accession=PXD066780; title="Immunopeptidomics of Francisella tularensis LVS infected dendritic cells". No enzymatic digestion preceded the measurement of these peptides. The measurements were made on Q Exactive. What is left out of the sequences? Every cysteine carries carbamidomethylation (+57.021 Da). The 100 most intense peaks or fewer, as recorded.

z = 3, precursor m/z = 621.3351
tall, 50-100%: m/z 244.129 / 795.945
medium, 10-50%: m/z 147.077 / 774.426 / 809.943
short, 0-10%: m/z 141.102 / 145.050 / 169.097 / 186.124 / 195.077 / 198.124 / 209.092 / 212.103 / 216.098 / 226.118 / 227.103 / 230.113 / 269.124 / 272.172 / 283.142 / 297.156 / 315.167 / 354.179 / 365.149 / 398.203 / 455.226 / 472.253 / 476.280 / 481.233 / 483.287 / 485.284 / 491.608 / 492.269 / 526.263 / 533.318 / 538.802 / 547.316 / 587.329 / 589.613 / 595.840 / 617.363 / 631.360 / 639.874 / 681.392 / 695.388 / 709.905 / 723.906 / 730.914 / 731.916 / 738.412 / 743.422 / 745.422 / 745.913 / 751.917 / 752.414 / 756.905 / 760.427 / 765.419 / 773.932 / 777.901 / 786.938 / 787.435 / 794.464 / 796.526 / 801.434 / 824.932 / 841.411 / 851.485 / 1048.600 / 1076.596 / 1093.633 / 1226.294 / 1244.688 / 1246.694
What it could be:
1) TNLRRVAGPQPAQTGAPQ, fairly confident
Elemental formula: C78H132N28O25
Calculated mass: 1860.9918 Da
Backbone bonds with an ion: 11 of 17
Order taken from the database: T1-N2, L3-R4, R5-P9
Peak labels:
int PA-CO 141.102
y1 147.077
int PA 169.097
int QT-H2O 212.103
b2 216.098
y2-H2O 226.118
y2-NH3 227.103
int QT 230.113
y2 244.129
int GPQ 283.142
y3-H2O 297.156
y3 315.167
y4-H2O 354.179
int PAQT 398.203
y5-H2O 455.226
b9++ 483.287
b4 485.284
int PAQTGA 526.263
b10-NH3++ 538.802
b10++ 547.316
b11-NH3++ 587.329
b11++ 595.840
b12++ 631.360
b13++ 695.388
b14++ 745.913
b15-H2O++ 765.419
b15++ 774.426
b7-NH3 794.464
b16-NH3++ 801.434
b16++ 809.943
b8-NH3 851.485
b10-NH3 1076.596
b10 1093.633
b12-NH3 1244.688